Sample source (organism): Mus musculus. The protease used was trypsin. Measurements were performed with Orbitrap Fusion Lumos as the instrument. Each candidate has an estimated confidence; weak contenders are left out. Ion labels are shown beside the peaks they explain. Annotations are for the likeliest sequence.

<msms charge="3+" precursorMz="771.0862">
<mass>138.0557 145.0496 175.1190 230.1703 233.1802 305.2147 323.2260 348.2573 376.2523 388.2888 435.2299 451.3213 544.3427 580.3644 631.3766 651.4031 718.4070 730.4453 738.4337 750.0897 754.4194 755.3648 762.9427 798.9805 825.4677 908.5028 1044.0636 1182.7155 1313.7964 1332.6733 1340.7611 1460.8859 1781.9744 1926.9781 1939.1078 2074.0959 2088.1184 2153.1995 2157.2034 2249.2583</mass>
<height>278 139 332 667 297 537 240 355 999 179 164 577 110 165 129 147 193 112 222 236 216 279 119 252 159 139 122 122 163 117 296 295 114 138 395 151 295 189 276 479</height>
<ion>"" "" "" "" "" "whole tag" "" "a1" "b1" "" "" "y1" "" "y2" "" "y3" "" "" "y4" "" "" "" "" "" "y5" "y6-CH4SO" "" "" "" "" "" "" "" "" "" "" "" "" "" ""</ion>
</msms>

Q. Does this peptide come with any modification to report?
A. Yes, the peptide is modified: a TMTpro tag on the N-terminus, a TMTpro tag on K2, oxidation on M7 and a TMTpro tag on K12.

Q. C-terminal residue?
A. Residue: lysine (K).

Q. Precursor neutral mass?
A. 2310.237 Da, obtained as 3 × (m/z − 1.00728).

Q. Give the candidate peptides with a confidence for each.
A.
1) [TMTpro]-AK[TMTpro]ESWEM[Oxidation]SSAEK[TMTpro], 99%